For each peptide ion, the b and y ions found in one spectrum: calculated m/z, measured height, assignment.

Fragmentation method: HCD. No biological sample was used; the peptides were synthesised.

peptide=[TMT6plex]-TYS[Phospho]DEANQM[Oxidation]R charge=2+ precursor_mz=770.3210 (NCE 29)
175.119 40 y1
322.154 8 y2
331.218 47 b1
450.213 12 y3
494.281 41 b2
564.256 15 y4
635.293 37 y5
764.336 100 y6
776.307 78 b4
879.362 42 y7
905.349 27 b5
976.386 13 b6
1090.429 8 b7
1218.488 10 b8
1365.523 7 b9

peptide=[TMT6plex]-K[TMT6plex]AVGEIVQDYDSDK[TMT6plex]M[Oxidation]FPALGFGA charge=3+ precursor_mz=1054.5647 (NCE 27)
147.076 9 y2
294.145 27 y3
294.218 3 b1^2
351.166 14 y4
379.270 8 b3^2
407.781 3 b4^2
464.250 41 y5
472.302 23 b5^2
528.845 44 b6^2
535.287 3 y6
578.379 64 b7^2
587.428 5 b1
632.340 100 y7
642.408 59 b8^2
699.922 86 b9^2
757.534 5 b3
779.409 17 y8
781.453 33 b10^2
838.967 61 b11^2
882.483 8 b12^2
939.996 25 b13^2
943.598 9 b5
1056.682 11 b6
1118.625 28 b14^2
1155.750 16 b7
1192.143 33 b15^2
1265.677 97 b16^2
1349.722 34 b18^2
1398.836 9 b9
1406.264 20 b19^2
1434.775 11 b20^2
1485.761 6 y12
1600.788 5 y13

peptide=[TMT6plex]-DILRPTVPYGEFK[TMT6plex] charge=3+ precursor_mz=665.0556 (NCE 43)
345.197 100 b1
364.237 29 b4^2
376.276 71 y1
412.763 3 b5^2
458.281 88 b2
463.287 16 b6^2
485.266 6 y6^2
512.821 5 b7^2
523.344 58 y2
561.348 8 b8^2
571.365 51 b3
642.879 5 b9^2
652.387 8 y3
671.390 8 b10^2
709.408 58 y4
711.901 2 y10^2
727.466 8 b4
735.911 14 b11^2
768.443 4 y11^2
809.446 5 b12^2
824.985 18 y12^2
872.472 28 y5
925.567 5 b6
969.524 54 y6
1024.635 4 b7
1068.593 4 y7
1266.693 7 y9
1284.751 2 b9
1341.773 2 b10
1470.815 5 b11

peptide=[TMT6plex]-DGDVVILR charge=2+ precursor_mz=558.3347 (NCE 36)
175.119 80 y1
288.203 6 y2
345.197 17 b1
401.287 5 y3
517.246 65 b3
599.424 56 y5
616.314 63 b4
715.382 100 b5
771.472 35 y7
828.466 58 b6
941.551 17 b7

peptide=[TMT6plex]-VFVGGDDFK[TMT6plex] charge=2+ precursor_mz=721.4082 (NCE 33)
329.239 86 b1
376.276 23 y1
476.307 70 b2
523.344 100 y2
557.293 1 y8^2
575.375 46 b3
632.397 13 b4
638.371 46 y3
689.418 5 b5
753.398 6 y4
804.445 31 b6
810.419 14 y5
867.441 78 y6
919.472 65 b7
966.509 37 y7
1066.541 9 b8
1113.578 78 y8

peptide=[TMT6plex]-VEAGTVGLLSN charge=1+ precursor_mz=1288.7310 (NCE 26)
329.239 6 b1
458.281 14 b2
529.318 18 b3
586.340 9 b4
602.351 2 y6
687.387 30 b5
786.456 65 b6
831.457 3 y9
843.477 31 b7
956.561 84 b8
960.500 5 y10
1069.646 100 b9
1156.677 56 b10

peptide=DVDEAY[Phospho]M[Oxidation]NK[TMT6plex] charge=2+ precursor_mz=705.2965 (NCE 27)
215.103 16 b2
330.130 34 b3
376.276 43 y1
459.172 28 b4
476.214 40 y5^2
490.319 53 y2
530.209 18 b5
540.735 31 y6^2
598.249 83 y7^2
637.354 69 y3
773.239 16 b6
880.384 100 y4
951.421 57 y5

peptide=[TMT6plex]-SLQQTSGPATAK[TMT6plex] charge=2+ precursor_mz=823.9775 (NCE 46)
317.202 100 b1
376.276 46 y1
430.286 54 b2
447.313 45 y2
548.361 21 y3
558.345 60 b3
619.398 4 y4
686.403 30 b4
716.450 15 y5
773.472 13 y6
787.451 13 b5
860.504 13 y7
874.483 8 b6
931.505 9 b7
961.552 4 y8
1028.557 2 b8
1099.594 2 b9

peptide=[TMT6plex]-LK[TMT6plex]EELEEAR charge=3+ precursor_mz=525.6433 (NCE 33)
175.119 14 y1
246.156 54 y2
343.254 3 b1
350.760 3 b2^2
375.199 7 y3
415.281 9 b3^2
479.802 18 b4^2
504.241 1 y4
536.344 15 b5^2
600.866 44 b6^2
616.838 8 y8^2
617.325 8 y5
665.387 100 b7^2
700.906 20 b8^2
746.368 4 y6
875.411 1 y7

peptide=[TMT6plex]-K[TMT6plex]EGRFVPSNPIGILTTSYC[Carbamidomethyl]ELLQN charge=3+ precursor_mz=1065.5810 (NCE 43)
133.061 6 y1
261.119 12 y2
374.203 1 y3
465.300 3 b4^2
538.834 4 b5^2
587.428 8 b1
588.369 9 b6^2
636.895 2 b7^2
680.411 6 b8^2
716.471 8 b2
737.433 72 b9^2
785.959 25 b10^2
842.501 20 b11^2
871.012 100 b12^2
927.554 43 b13^2
984.096 17 b14^2
1034.620 5 b15^2
1076.662 7 b5
1128.659 3 b17^2
1175.730 7 b6
1473.858 4 b9

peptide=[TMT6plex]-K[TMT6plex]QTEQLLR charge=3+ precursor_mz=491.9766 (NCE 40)
175.119 100 y1
288.203 6 y2
294.218 6 b1^2
358.247 8 b2^2
401.287 4 y3
408.771 12 b3^2
473.292 55 b4^2
529.346 15 y4
537.321 84 b5^2
587.428 2 b1
593.863 18 b6^2
650.405 11 b7^2
658.388 31 y5
759.436 10 y6
887.495 13 y7
945.577 5 b4
1073.635 4 b5

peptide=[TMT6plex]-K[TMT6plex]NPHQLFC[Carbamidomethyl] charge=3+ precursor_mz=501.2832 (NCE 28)
179.048 86 y1
294.218 1 b1^2
326.117 44 y2
351.239 5 b2^2
399.766 1 b3^2
439.201 2 y3
468.295 52 b4^2
532.324 88 b5^2
567.260 2 y4
588.866 100 b6^2
662.401 54 b7^2

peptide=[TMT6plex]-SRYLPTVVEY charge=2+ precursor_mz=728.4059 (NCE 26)
311.124 4 y2
410.192 2 y3
423.755 1 b5^2
474.279 5 b6^2
523.813 23 b7^2
573.348 51 b8^2
636.367 1 b3
637.869 100 b9^2
707.361 4 y6
749.451 8 b4
947.551 4 b6
1046.620 16 b7
1145.688 19 b8
1274.731 4 b9